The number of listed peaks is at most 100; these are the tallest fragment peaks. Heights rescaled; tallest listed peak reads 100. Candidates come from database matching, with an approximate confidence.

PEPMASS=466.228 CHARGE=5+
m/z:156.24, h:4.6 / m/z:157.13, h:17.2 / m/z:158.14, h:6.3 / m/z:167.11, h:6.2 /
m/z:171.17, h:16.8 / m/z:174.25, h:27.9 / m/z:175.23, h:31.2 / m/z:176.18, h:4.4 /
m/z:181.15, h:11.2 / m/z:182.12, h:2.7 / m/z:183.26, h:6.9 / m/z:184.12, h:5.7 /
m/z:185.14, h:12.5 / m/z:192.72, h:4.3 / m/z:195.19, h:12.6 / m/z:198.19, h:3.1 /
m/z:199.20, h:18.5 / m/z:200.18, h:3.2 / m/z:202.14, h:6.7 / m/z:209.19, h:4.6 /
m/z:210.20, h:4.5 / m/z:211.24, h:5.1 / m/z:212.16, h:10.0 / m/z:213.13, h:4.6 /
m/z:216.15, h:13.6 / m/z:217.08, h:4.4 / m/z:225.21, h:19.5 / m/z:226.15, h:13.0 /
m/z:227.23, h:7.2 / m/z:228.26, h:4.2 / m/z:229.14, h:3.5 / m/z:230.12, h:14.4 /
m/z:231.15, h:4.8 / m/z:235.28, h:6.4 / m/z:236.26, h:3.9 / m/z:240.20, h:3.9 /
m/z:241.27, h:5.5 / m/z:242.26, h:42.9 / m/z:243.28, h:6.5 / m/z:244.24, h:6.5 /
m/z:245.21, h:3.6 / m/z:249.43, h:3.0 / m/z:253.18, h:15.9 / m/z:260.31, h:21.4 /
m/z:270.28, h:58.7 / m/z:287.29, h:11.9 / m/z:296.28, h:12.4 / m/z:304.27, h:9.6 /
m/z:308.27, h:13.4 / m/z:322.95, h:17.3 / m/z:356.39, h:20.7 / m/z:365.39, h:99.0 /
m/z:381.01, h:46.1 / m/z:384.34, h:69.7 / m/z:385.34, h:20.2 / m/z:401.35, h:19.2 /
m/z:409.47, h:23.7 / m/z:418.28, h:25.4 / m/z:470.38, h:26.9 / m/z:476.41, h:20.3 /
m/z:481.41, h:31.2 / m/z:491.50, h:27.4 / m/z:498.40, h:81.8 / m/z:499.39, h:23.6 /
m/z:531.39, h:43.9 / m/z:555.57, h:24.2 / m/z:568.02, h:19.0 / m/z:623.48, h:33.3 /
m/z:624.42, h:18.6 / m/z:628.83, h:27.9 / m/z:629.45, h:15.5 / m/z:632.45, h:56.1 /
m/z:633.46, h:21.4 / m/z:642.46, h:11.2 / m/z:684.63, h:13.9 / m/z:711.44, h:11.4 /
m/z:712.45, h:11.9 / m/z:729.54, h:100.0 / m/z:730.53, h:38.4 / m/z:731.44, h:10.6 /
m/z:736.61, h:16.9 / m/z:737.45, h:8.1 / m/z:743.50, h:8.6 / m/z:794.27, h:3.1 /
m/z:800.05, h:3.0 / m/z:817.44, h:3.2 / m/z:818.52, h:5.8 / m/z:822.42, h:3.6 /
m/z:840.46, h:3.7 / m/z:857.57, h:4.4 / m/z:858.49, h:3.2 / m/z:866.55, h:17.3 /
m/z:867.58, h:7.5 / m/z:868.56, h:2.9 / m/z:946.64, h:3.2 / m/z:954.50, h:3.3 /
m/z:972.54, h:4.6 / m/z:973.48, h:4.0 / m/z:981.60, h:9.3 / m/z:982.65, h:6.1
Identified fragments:
- y6+, 729.54
- y6++, 365.39
- b4+, 498.40
- b3+, 384.34
- b2+, 270.28
- y5+, 632.45
- y4+, 531.39
- a2+, 242.26
- y6+ 13C, 730.53
- y1+, 175.23
- y10++, 628.83
- y8++ or y12+++, 491.50
- a4+, 470.38
- y3+, 418.28
- y9++, 555.57
- b4+ 13C, 499.39
- y5+ 13C, 633.46
- b3+ 13C, 385.34
- y14+++, 568.02
- y7+, 866.55
- y12++, 736.61
- y6-NH3+, 712.45
- y6-H2O+, 711.44
- y2+, 304.27
- y8+, 981.60
- y7+ 13C, 867.58
- y8+ 13C, 982.65
- y16++, 972.54
- b3++, 192.72
- b13++, 800.05
Sequences that fit:
1. RINNEDNSQFKDHPTLNER, 99%
Mods: none | Calculated mass: 2326.1050 Da | Matched intensity: 56% | Backbone bonds with an ion: 15 of 18 | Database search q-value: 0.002 | Taxon: Homo sapiens

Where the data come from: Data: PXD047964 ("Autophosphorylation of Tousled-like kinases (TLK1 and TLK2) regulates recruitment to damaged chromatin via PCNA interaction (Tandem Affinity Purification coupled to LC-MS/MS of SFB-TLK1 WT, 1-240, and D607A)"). Source species: Homo sapiens. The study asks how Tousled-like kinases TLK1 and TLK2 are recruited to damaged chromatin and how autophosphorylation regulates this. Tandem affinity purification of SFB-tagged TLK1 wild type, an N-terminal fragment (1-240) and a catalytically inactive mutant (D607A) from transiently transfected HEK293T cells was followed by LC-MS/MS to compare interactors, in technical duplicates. Experimental condition: strain: HEK293T; material: cells; treatment: tandem affinity purification with SFB-TLK1 bait; extract: streptavidin and S-protein affinity purified complexes. The proteins underwent trypsin digestion. Data acquired on Orbitrap Fusion Lumos. MS2 resolution: low (0.5 m/z tolerance).